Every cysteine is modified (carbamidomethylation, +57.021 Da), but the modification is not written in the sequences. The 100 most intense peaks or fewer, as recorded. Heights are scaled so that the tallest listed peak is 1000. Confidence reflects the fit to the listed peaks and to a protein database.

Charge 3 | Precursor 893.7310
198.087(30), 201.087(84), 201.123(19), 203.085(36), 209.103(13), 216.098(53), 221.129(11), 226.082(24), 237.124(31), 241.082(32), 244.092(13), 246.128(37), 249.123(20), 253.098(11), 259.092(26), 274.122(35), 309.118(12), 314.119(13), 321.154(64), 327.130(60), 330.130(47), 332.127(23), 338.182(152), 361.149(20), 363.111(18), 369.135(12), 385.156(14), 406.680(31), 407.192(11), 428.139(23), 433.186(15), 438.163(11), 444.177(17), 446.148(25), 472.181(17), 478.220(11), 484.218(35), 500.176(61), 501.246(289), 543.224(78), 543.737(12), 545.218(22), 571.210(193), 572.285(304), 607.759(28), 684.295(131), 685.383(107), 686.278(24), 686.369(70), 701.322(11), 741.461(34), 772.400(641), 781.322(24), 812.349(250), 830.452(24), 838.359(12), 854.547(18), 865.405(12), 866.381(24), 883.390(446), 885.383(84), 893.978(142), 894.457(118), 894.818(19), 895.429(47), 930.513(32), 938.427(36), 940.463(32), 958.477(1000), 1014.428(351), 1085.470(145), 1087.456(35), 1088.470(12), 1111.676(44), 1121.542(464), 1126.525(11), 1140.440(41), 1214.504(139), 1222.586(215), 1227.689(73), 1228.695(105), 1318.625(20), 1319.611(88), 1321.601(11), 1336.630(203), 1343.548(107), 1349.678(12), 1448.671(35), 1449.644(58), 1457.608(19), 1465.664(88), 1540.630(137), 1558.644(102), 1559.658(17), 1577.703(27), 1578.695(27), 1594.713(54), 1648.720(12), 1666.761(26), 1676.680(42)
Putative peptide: AMCHAIQAMAEENTYWSLAYYR (prob. 99%)
Mods: only the fixed ones | Formula: C118H171N31O35S3 | Calculated monoisotopic mass: 2678.1716 Da | Precursor error: -0.2 ppm | Intensity explained: 78% | Bond coverage: 18 of 21 | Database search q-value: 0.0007 | Protein's organism: Nematostella vectensis | Neutral mass: 2678.171 Da
Marked peaks: 198.087 int. NT-H2O | 201.087 int. AE | 201.123 int. SL | 203.085 b2 | 209.103 int. HA | 216.098 int. NT | 226.082 int. EN-H2O | 241.082 int. EE-H2O | 244.092 int. EN | 259.092 int. EE | 274.122 int. AMA | 314.119 int. MAE-H2O | 321.154 y2-NH3 | 330.130 int. AEE | 332.127 int. MAE | 338.182 y2 | 363.111 b3 | 369.135 int. CHA | 406.680 b7(2+) | 472.181 a4 | 484.218 y3-NH3 | 500.176 b4 | 501.246 y3 | 571.210 b5 | 572.285 y4 | 607.759 b11(2+) | 684.295 b6 | 772.400 y6 | 812.349 b7 | 883.390 b8 | 940.463 y7-H2O | 958.477 y7 | 1014.428 b9 | 1085.470 b10 | 1121.542 y8 | 1214.504 b11 | 1222.586 y9 | 1318.625 y10-H2O | 1319.611 y10-NH3 | 1336.630 y10 | 1343.548 b12 | 1457.608 b13 | 1465.664 y11 | 1540.630 b14-H2O | 1558.644 b14 | 1559.658 b14 iso1 | 1577.703 y12-NH3 | 1578.695 y12-NH3 iso1 | 1594.713 y12 | 1648.720 y13-NH3

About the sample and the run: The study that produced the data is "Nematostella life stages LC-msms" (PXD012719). Sample source (organism): Nematostella vectensis. Digestion: trypsin. The spectra were recorded on Q Exactive. Processing: isotope clusters collapsed and converted to charge 1; other peaks left as measured.